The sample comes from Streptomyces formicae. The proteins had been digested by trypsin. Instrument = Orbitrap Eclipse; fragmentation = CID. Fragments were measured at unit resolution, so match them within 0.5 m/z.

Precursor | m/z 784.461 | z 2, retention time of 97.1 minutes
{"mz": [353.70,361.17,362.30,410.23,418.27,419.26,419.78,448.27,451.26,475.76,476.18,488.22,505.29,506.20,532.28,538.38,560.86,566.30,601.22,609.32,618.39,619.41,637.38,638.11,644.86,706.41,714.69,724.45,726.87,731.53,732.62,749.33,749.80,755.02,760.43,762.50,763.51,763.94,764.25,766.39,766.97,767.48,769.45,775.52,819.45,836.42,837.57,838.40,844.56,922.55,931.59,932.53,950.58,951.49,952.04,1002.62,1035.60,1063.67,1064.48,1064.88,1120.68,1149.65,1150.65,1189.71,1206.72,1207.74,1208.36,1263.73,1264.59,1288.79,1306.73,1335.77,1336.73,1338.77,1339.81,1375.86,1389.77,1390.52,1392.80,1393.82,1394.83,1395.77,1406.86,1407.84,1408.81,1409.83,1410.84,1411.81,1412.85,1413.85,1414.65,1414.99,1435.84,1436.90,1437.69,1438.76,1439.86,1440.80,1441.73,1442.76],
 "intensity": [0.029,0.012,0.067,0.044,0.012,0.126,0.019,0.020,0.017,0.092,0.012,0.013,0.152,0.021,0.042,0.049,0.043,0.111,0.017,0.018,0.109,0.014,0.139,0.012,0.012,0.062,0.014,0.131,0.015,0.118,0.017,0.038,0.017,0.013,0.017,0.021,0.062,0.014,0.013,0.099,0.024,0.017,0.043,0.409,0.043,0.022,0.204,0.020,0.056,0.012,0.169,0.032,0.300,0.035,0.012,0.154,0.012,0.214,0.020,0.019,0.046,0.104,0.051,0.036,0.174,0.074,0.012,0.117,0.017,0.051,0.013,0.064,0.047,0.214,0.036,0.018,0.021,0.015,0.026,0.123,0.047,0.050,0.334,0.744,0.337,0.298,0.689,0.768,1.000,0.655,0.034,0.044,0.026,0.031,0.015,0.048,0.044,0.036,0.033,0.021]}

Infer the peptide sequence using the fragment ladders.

For precursor m/z 784.461 and charge 2+: neutral mass 1566.907 Da.

The y-ion series, read from the C-terminus, with a start of 19.018 (water plus a proton):
y(n) 448.27: +429.25 = an open gap
y(n) 505.29: +57.02 = G
y(n) 618.39: +113.10 = L/I
y(n) 731.53: +113.14 = L/I
y(n) 844.56: +113.03 = L/I
y(n) 931.59: +87.03 = S
y(n) 1002.62: +71.03 = A
y(n) 1149.65: +147.03 = F
y(n) 1206.72: +57.07 = G
From the final y ion to the whole peptide (MH+): 361.19 = G with the terminal +304.21

The b series goes from the N-terminus, and its starting value is a proton (1.007):
b1 362.30: +361.29 = G with the terminal +304.21
b2 419.26: +56.96 = G
b3 566.30: +147.04 = F
b4 637.38: +71.08 = A
b5 724.45: +87.07 = S
b6 837.57: +113.12 = L/I
b7 950.58: +113.01 = L/I
b8 1063.67: +113.09 = L/I
b9 1120.68: +57.01 = G
b10 1207.74: +87.06 = S
b(n) 1393.82: +186.08 = possibly W, or A + D, or E + G, or S + V
From: last b ion; to: whole peptide (MH+ - H2O); difference: 156.08 = R

Reading, N- to C-terminus: (tmtpro)-GGFASLLLGS[gap 186.08]R (unresolved stretches are given as masses). L = Leu or Ile.

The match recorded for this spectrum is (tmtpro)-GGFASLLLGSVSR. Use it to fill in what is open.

VS accounts for the 186.08 gap (calc. 186.100).
The peptide's calculated mass is 1566.905 Da.

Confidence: 99%
Identified fragments:
775.52: prec-H2O(2+)
950.58: b7
1063.67: b8
837.57: b6
1206.72: y12
931.59: y9
1002.62: y10
505.29: y5
637.38: b4
724.45: b5
419.26: b2
1393.82: b12
731.53: y7
566.30: b3
618.39: y6
1149.65: y11
1207.74: b10
362.30: b1
706.41: b5-H2O
844.56: y8
1288.79: b11-H2O
1150.65: y11 13C
538.38: a3
1394.83: b12 13C
1120.68: b9
819.45: b6-H2O
951.49: b7 13C
506.20: y5 13C
448.27: y4
838.40: b6 13C
1064.48: b8 13C
732.62: y7 13C